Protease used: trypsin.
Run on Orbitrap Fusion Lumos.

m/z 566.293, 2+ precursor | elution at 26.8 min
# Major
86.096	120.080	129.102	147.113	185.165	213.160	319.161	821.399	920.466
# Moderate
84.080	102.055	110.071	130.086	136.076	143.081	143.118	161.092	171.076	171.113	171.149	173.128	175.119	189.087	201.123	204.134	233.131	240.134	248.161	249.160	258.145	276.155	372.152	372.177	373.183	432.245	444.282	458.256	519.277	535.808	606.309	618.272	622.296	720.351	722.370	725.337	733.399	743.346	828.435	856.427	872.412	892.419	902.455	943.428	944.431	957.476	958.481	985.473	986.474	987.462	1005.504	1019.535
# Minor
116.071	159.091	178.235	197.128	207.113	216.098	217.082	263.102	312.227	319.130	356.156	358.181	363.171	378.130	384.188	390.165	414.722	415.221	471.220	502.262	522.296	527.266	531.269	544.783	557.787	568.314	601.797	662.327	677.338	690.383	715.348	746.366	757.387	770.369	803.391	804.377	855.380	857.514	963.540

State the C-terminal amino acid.
Lysine, written K.

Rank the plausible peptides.
TDRWPSIEK (0.98)

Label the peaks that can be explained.
| m/z | ion |
|---|---|
| 84.080 | imm(K-NH3) |
| 86.096 | imm(L/I) |
| 102.055 | imm(E) |
| 129.102 | y1-H2O |
| 130.086 | y1-NH3 |
| 147.113 | y1 |
| 159.091 | imm(W) |
| 189.087 | a2 |
| 217.082 | b2 |
| 258.145 | y2-H2O |
| 276.155 | y2 |
| 356.156 | b3-NH3 |
| 363.171 | b6-H2O++ |
| 372.177 | b6++ |
| 373.183 | b3 |
| 458.256 | y7++ |
| 715.348 | a6 |
| 725.337 | b6-H2O |
| 743.346 | b6 |
| 828.435 | a7 |
| 856.427 | b7 |
| 957.476 | a8 |
| 958.481 | a8 13C |
| 985.473 | b8 |

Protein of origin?
DNA polymerase III subunit alpha (CTM58_00880, A0A2M8TS63), residues 1016 to 1024 (other genes whose proteins hold it: 12).

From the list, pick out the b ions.
b2, b3, b6, b7 and b8.

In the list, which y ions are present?
y1, y2 and y7.

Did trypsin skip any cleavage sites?
missed=1; after R3.